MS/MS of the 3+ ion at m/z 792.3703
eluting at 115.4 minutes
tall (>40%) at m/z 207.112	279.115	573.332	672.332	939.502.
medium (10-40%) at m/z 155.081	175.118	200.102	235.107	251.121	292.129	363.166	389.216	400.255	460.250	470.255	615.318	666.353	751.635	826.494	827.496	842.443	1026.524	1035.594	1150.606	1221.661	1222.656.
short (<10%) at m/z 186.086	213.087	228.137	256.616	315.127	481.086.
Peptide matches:
1. MFINADPDAGTSESPGIGGPTGQR: good, 90%
Formula: C99H155N29O37S | Share of listed intensity explained: 50% | Bond coverage: 7 of 23 | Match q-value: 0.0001 | Protein: Amidase domain-containing protein (PA4163, Q9HWL8) | Position in protein: 289-312 | Protein's organism: Pseudomonas aeruginosa | Measured neutral mass: 2374.089 Da
Fragment assignments: [(155.08, "int(PG)"), (175.12, "y1"), (186.09, "int(NA)"), (213.09, "int(DP)"), (251.12, "a2"), (279.12, "b2"), (470.26, "y10++"), (615.32, "y6"), (672.33, "y7"), (842.44, "y9"), (939.50, "y10"), (1026.52, "y11")]
Likely interfering peptide: AYQADSYLVLANQK (2+, m/z 792.40): b2 235.11, b3 363.17, y4 460.25, y5 573.33, y10 1150.61

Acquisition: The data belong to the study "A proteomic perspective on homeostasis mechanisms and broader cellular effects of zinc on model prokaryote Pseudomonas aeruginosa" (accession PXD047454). The sample derives from Pseudomonas aeruginosa PAO1. Digestion of the proteins employed trypsin. MS instrument: Q Exactive.